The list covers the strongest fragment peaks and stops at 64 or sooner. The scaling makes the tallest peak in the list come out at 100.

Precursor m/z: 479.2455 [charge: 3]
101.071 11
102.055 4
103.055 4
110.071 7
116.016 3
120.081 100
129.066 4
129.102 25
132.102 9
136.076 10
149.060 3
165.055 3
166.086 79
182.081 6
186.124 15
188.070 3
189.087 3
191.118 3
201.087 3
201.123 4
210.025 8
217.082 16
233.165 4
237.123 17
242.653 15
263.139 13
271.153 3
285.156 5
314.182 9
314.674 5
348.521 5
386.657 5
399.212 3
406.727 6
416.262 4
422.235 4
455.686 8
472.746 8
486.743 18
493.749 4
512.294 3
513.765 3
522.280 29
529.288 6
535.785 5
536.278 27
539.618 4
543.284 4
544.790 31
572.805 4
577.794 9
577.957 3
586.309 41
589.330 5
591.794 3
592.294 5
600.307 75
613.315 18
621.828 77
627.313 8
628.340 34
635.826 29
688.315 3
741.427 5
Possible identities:
* GGRGALGSRC[Carbamidomethyl]VQAF: 99%
Mods: carbamidomethylation on C10
Molecular formula: C59H98N22O18S
Intensity explained: 44%
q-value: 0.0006
Source protein: Dihydropteridine reductase (QDPR, P09417)
Organism: Homo sapiens
Order not shown by the fragments: G1-R3, G4-A5, G7-R9
Assignments:
mz,ion
166.086,y1
237.123,y2
271.153,b3
399.212,b5
512.294,b6
406.727,b9++
486.743,b10++
536.278,b11++
600.307,b12++
635.826,b13++
591.794,b12-NH3++
627.313,b13-NH3++
129.066,internal GA
101.071,Imm-Q
120.081,Imm-F
592.294,b12-NH3++ isotope

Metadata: Species of origin: Homo sapiens. Sample details: material: prefrontal cortex, sarkosyl-insoluble filament extract; clinical group: FTLD-TDP type C; extract: sarkosyl-insoluble, chymotrypsin digest; fraction: 1. Digestion of the proteins employed chymotrypsin. The instrument in this experiment was Q Exactive Plus; ions were fragmented by HCD.